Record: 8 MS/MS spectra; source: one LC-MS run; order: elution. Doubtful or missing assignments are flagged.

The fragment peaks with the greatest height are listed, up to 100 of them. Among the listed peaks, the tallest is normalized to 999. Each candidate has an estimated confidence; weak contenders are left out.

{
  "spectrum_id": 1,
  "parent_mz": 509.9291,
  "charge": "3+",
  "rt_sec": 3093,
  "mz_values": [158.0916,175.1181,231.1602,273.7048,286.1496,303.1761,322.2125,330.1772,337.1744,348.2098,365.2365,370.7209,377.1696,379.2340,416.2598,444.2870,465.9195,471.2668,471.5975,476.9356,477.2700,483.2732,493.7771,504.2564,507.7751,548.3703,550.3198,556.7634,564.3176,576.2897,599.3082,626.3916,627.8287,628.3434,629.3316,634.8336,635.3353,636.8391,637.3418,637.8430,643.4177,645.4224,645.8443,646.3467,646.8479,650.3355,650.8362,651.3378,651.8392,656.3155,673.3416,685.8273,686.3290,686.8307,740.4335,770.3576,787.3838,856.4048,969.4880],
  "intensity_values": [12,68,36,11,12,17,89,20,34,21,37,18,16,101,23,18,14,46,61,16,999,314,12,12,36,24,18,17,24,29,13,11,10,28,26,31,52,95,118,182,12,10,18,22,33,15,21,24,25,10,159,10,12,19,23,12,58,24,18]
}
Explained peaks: 175.1181 (y(1) +R), 303.1761 (y(2) +Q), 416.2598 (y(3) +I), 576.2897 (y(4) +C[+57.0215]), 673.3416 (y(5) +P), 337.1744 (y(5)^2), 787.3838 (y(6) +N), 231.1602 (b(1)^2 +[+304.2071]-R), 556.7634 (b(6)^2), 158.0916 (y(1)-NH3), 286.1496 (y(2)-NH3), 656.3155 (y(5)-NH3), 770.3576 (y(6)-NH3), 856.4048 (y(7)-H3PO4), 969.4880 (y(8)-H3PO4), 643.4177 (b(3)-H3PO4), 322.2125 (b(3)-H3PO4^2), 379.2340 (b(4)-H3PO4^2), 507.7751 (b(6)-H3PO4^2), 564.3176 (b(7)-H3PO4^2), 628.3434 (b(8)-H3PO4^2), 477.2700 (parent-H3PO4^3), 504.2564 (parent-NH3^3)
Candidates, best first: {"[+304.2071]-RLS[+79.9663]NPC[+57.0215]IQR": 0.99}
Elemental formula: C54[13C]7H108N19[15N]2O20PS
Precursor error: -3.8 ppm
Bond coverage: 7 of 8
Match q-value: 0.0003

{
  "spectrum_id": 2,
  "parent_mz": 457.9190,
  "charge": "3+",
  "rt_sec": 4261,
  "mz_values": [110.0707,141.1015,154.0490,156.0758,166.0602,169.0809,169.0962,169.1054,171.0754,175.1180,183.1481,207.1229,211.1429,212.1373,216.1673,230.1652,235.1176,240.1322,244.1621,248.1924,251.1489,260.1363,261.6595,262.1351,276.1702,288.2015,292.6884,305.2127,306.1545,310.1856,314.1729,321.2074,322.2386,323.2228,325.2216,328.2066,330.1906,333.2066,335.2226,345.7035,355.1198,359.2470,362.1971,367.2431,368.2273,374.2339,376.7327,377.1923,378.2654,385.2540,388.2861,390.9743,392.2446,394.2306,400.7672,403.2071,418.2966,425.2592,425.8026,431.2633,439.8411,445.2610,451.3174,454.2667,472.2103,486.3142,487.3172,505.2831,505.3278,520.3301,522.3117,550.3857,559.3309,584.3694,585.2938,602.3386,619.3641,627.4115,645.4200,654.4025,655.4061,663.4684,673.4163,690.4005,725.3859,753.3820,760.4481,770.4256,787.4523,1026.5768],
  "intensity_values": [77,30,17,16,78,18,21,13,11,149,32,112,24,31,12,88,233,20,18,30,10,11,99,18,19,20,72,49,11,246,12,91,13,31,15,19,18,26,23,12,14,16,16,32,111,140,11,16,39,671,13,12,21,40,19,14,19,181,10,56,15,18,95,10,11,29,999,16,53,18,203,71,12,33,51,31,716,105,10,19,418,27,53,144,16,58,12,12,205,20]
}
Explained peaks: 175.1180 (y(1) +R), 288.2015 (y(2) +I), 385.2540 (y(3) +P), 522.3117 (y(4) +H), 261.6595 (y(4)^2), 619.3641 (y(5) +P), 310.1856 (y(5)^2), 690.4005 (y(6) +A), 345.7035 (y(6)^2), 787.4523 (y(7) +P), 394.2306 (y(7)^2), 472.2103 (b(1) +[+304.2071]-S[+79.9663]), 585.2938 (b(2) +L), 753.3820 (b(4) +PA), 367.2431 (y(3)-H2O), 368.2273 (y(3)-NH3), 505.2831 (y(4)-NH3), 602.3386 (y(5)-NH3), 770.4256 (y(7)-NH3), 487.3172 (b(2)-H3PO4), 584.3694 (b(3)-H3PO4), 655.4061 (b(4)-H3PO4), 445.2610 (b(6)-H3PO4^2), 725.3859 (a(4)), 425.2592 (parent-H3PO4^3), 141.1015 (int PA-CO), 169.0962 (int PA), 183.1481 (int LP-CO), 207.1229 (int PH-CO), 211.1429 (int LP), 235.1176 (int PH), 306.1545 (int APH), 403.2071 (int PAPH), 110.0707 (Imm-H), 305.2127 (tag ion)
Candidates, best first: {"[+304.2071]-S[+79.9663]LPAPHPIR": 0.99}
Elemental formula: C53[13C]7H100N15[15N]2O17P
Precursor error: -3.2 ppm
Bond coverage: 8 of 8
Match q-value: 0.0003

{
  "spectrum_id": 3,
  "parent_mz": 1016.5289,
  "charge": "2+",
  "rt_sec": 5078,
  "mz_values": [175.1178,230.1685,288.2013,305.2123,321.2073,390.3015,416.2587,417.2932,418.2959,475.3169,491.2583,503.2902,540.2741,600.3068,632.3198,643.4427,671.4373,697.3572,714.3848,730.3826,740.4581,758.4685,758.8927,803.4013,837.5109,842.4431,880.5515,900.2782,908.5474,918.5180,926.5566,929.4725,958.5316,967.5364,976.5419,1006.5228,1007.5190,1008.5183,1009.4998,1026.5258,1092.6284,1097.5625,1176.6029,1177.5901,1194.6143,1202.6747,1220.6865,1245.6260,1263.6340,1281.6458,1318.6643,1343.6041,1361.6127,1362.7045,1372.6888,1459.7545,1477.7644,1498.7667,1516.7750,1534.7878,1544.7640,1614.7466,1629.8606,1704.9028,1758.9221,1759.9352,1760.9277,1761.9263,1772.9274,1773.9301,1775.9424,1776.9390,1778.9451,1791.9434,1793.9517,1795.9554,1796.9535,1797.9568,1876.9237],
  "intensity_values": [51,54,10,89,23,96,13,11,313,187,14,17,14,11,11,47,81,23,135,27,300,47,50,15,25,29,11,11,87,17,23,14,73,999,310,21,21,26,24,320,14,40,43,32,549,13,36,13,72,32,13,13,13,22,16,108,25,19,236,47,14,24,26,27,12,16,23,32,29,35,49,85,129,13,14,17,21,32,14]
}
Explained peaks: 175.1178 (y(1) +R), 288.2013 (y(2) +I), 416.2587 (y(3) +Q), 503.2902 (y(4) +S), 714.3848 (y(6) +PN), 842.4431 (y(7) +Q), 929.4725 (y(8) +S), 1026.5258 (y(9) +P), 1097.5625 (y(10) +A), 1194.6143 (y(11) +P), 1361.6127 (y(12) +S[+79.9663]), 1614.7466 (y(15) +GPV), 418.2959 (b(1) +[+304.2071]-L), 475.3169 (b(2) +G), 671.4373 (b(4) +PV), 1006.5228 (b(7) +S[+79.9663]PA), 1318.6643 (b(10) +PSQ), 600.3068 (y(5)-NH3), 697.3572 (y(6)-NH3), 1008.5183 (y(9)-H2O), 1009.4998 (y(9)-NH3), 540.2741 (y(10)-H2O^2), 1176.6029 (y(11)-H2O), 1177.5901 (y(11)-NH3), 1263.6340 (y(12)-H3PO4), 1343.6041 (y(12)-H2O), 632.3198 (y(12)-H3PO4^2), 1362.7045 (y(13)-H3PO4), 1459.7545 (y(14)-H3PO4), 730.3826 (y(14)-H3PO4^2), 1516.7750 (y(15)-H3PO4), 758.8927 (y(15)-H3PO4^2), 740.4581 (b(5)-H3PO4), 837.5109 (b(6)-H3PO4), 908.5474 (b(7)-H3PO4), 1092.6284 (b(9)-H3PO4), 1220.6865 (b(10)-H3PO4), 390.3015 (a(1)), 643.4427 (a(4)), 967.5364 (parent-H3PO4^2), 1007.5190 (parent-H2O^2), 305.2123 (tag ion)
Candidates, best first: {"[+304.2071]-LGPVS[+79.9663]PAPSQPNSQIR": 0.99}
Elemental formula: C79[13C]7H144N23[15N]2O29P
Precursor error: -2.1 ppm
Bond coverage: 13 of 15
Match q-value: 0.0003

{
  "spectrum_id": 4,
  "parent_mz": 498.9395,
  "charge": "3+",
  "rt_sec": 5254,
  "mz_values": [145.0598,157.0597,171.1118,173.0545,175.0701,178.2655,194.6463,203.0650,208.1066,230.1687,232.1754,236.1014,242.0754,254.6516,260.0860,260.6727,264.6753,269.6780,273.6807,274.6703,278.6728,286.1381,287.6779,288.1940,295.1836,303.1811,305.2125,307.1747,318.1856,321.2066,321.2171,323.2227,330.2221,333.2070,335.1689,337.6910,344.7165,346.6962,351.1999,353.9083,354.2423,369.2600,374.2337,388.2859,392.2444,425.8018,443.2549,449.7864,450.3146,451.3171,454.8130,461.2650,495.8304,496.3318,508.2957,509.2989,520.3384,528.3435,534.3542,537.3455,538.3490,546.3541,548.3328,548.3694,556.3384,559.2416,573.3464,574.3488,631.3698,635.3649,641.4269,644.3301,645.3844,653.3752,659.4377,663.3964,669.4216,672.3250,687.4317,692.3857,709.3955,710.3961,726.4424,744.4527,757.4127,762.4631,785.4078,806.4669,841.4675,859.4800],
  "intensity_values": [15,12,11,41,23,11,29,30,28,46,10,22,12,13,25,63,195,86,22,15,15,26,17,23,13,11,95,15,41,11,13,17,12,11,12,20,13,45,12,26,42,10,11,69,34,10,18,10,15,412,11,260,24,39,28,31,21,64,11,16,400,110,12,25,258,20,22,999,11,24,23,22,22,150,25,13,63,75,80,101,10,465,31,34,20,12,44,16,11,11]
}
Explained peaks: 451.3171 (y(1) +K[+304.2071]), 538.3490 (y(2) +S), 269.6780 (y(2)^2), 653.3752 (y(3) +D), 710.3961 (y(4) +G), 392.2444 (b(1) +[+304.2071]-S), 559.2416 (b(2) +S[+79.9663]), 672.3250 (b(3) +L), 785.4078 (b(4) +L), 520.3384 (y(2)-H2O), 260.6727 (y(2)-H2O^2), 635.3649 (y(3)-H2O), 318.1856 (y(3)-H2O^2), 692.3857 (y(4)-H2O), 346.6962 (y(4)-H2O^2), 461.2650 (b(2)-H3PO4), 574.3488 (b(3)-H3PO4), 687.4317 (b(4)-H3PO4), 744.4527 (b(5)-H3PO4), 859.4800 (b(6)-H3PO4), 644.3301 (a(3)), 757.4127 (a(4)), 145.0598 (int GD-CO), 171.1118 (int LG), 173.0545 (int GD), 175.0701 (int DS-CO), 203.0650 (int DS), 242.0754 (int GDS-H2O), 260.0860 (int GDS), 286.1381 (int LGD), 305.2125 (tag ion)
Candidates, best first: {"[+304.2071]-SS[+79.9663]LLGDSK[+304.2071]": 0.95}
Elemental formula: C49[13C]14H110N11[15N]4O23P
Precursor error: -1.4 ppm
Bond coverage: 7 of 7
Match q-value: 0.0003

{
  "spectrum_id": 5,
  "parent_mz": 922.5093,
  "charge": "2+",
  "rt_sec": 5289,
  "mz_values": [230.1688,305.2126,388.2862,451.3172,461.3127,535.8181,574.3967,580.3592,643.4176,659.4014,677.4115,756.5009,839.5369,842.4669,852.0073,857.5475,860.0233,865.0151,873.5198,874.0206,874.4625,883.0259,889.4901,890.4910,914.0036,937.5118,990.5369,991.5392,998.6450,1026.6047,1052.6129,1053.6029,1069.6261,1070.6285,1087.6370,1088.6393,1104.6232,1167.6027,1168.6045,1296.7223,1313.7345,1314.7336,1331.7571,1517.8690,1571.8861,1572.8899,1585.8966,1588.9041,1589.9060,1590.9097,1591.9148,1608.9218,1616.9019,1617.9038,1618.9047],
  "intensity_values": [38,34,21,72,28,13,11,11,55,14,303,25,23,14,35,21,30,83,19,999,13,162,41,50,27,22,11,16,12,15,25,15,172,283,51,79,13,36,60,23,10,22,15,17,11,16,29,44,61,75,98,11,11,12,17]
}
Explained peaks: 451.3172 (y(1) +K[+304.2071]), 580.3592 (y(2) +E), 677.4115 (y(3) +P), 889.4901 (y(5) +PD), 990.5369 (y(6) +T), 461.3127 (b(1) +[+304.2071]-R), 574.3967 (b(2) +L), 1167.6027 (b(7)), 659.4014 (y(3)-H2O), 643.4176 (b(3)-H3PO4), 756.5009 (b(4)-H3PO4), 857.5475 (b(5)-H3PO4), 937.5118 (b(5)-H2O), 1069.6261 (b(7)-H3PO4), 873.5198 (parent-H3PO4^2), 305.2126 (tag ion)
Candidates, best first: {"[+304.2071]-RLS[+79.9663]LTPDPEK[+304.2071]": 0.98}
Elemental formula: C66[13C]14H137N16[15N]4O26P
Precursor error: -3.3 ppm
Bond coverage: 7 of 9
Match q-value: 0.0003

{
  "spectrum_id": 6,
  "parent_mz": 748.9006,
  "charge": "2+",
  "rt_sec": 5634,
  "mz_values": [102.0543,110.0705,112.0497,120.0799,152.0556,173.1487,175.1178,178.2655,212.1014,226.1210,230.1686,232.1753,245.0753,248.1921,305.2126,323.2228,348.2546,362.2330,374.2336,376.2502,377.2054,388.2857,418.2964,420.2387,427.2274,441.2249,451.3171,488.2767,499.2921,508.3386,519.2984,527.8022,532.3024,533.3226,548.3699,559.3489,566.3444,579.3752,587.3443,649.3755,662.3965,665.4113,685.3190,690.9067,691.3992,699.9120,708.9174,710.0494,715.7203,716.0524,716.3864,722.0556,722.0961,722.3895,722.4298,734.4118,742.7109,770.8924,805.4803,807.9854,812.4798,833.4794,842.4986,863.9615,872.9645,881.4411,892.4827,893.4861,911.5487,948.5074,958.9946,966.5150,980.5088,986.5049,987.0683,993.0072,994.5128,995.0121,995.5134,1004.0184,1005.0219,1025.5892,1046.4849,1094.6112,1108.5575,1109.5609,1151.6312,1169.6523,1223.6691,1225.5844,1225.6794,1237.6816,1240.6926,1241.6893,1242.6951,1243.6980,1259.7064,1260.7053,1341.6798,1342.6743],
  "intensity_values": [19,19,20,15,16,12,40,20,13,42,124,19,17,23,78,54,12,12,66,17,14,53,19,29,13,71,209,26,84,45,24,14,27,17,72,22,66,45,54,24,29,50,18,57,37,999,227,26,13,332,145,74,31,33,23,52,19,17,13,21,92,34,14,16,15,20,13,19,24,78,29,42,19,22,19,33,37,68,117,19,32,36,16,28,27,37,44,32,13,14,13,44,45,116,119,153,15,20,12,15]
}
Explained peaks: 451.3171 (y(1) +K[+304.2071]), 566.3444 (y(2) +D), 665.4113 (y(3) +V), 812.4798 (y(4) +F), 911.5487 (y(5) +V), 1025.5892 (y(6) +N), 685.3190 (b(3) +[+304.2071]-S[+79.9663]NV), 1046.4849 (b(6) +FVD), 488.2767 (b(2)-H3PO4), 587.3443 (b(3)-H3PO4), 734.4118 (b(4)-H3PO4), 833.4794 (b(5)-H3PO4), 948.5074 (b(6)-H3PO4), 699.9120 (parent-H3PO4^2), 120.0799 (Imm-F), 305.2126 (tag ion)
Candidates, best first: {"[+304.2071]-S[+79.9663]NVFVDK[+304.2071]": 0.99}
Elemental formula: C52[13C]14H108N11[15N]4O21P
Precursor error: -4.4 ppm
Bond coverage: 6 of 6
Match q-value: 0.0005

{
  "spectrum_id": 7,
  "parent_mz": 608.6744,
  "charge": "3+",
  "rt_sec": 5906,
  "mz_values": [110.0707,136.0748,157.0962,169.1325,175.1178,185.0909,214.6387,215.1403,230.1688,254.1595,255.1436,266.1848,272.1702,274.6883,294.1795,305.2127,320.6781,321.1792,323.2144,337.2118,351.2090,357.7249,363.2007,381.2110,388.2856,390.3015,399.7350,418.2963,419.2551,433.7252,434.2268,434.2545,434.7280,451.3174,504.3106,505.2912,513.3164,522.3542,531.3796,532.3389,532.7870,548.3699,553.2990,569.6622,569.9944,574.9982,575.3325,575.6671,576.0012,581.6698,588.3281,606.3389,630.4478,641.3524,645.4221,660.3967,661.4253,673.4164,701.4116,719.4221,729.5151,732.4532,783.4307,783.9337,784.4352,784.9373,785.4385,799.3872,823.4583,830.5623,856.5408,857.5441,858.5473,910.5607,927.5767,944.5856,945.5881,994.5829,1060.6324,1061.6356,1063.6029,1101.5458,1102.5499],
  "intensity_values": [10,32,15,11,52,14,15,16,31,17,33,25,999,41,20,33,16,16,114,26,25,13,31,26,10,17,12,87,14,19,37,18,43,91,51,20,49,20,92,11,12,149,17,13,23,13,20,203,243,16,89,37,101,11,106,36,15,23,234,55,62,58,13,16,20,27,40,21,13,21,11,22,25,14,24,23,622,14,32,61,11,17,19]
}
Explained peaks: 451.3174 (y(1) +K[+304.2071]), 548.3699 (y(2) +P), 274.6883 (y(2)^2), 645.4221 (y(3) +P), 323.2144 (y(3)^2), 553.2990 (y(7)^2), 434.2545 (b(1) +[+304.2071]-E), 505.2912 (b(2) +A), 606.3389 (b(3) +T), 719.4221 (b(4) +L), 357.7249 (y(4)-H3PO4^2), 910.5607 (y(6)-H3PO4), 504.3106 (y(7)-H3PO4^2), 588.3281 (b(3)-H2O), 701.4116 (b(4)-H2O), 994.5829 (b(7)-H2O), 294.1795 (int PPV), 305.2127 (tag ion)
Candidates, best first: {"[+304.2071]-EATLPPVS[+79.9663]PPK[+304.2071]": 0.85, "[+304.2071]-EAT[+79.9663]LPPVSPPK[+304.2071]": 0.15}
The peaks do not settle the modification site.
Elemental formula: C68[13C]14H137N14[15N]4O25P
Precursor error: -4.2 ppm
Bond coverage: 7 of 10

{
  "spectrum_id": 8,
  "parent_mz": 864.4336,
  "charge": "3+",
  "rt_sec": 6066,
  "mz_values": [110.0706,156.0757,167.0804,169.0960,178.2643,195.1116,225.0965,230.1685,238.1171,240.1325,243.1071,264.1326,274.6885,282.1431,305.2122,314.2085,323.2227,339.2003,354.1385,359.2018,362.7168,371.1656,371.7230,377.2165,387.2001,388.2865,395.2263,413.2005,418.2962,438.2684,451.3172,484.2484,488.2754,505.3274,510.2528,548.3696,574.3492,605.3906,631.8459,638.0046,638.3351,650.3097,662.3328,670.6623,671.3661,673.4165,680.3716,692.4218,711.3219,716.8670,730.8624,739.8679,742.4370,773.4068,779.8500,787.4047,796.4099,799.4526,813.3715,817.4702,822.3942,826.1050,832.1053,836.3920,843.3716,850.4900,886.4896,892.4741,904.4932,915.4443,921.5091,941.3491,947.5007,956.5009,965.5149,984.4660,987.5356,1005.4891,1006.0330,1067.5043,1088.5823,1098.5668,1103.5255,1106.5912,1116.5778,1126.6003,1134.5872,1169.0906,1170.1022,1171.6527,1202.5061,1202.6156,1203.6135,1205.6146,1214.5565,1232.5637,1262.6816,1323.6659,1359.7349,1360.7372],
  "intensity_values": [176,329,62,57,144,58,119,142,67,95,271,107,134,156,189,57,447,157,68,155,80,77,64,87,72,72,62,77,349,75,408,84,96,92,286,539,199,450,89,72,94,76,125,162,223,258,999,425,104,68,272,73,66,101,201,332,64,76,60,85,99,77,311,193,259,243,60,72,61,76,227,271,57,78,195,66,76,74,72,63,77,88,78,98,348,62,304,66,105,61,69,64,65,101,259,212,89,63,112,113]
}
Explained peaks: 451.3172 (y(1) +K[+304.2071]), 548.3696 (y(2) +P), 274.6885 (y(2)^2), 605.3906 (y(3) +G), 692.4218 (y(4) +S), 850.4900 (y(6) +GT), 965.5149 (y(7) +D), 1262.6816 (y(10) +PSL), 631.8459 (y(10)^2), 1359.7349 (y(11) +P), 680.3716 (y(11)^2), 418.2962 (b(1) +[+304.2071]-L), 505.3274 (b(2) +S), 915.4443 (b(6)), 1103.5255 (b(8) +ST), 1232.5637 (b(9) +E), 947.5007 (y(7)-H2O), 671.3661 (y(11)-H2O^2), 574.3492 (b(3)-H3PO4), 673.4165 (b(4)-H3PO4), 817.4702 (b(6)-H3PO4), 904.4932 (b(7)-H3PO4), 984.4660 (b(7)-H2O), 1134.5872 (b(9)-H3PO4), 1214.5565 (b(9)-H2O), 264.1326 (int PPS-H2O), 282.1431 (int PPS), 395.2263 (int PPSL), 413.2005 (int PSLD), 510.2528 (int PPSLD), 305.2122 (tag ion), 1360.7372 (y(11) 13C)
Candidates, best first: {"[+304.2071]-LSS[+79.9663]VSGSTEPPSLDGTSGPK[+304.2071]": 0.65, "[+304.2071]-LSSVS[+79.9663]GSTEPPSLDGTSGPK[+304.2071]": 0.20, "other": 0.15}
The peaks do not settle the modification site.

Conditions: Sample conditions: fraction: 1. The peptides come from proteins digested with trypsin. Ion dissociation was performed by HCD.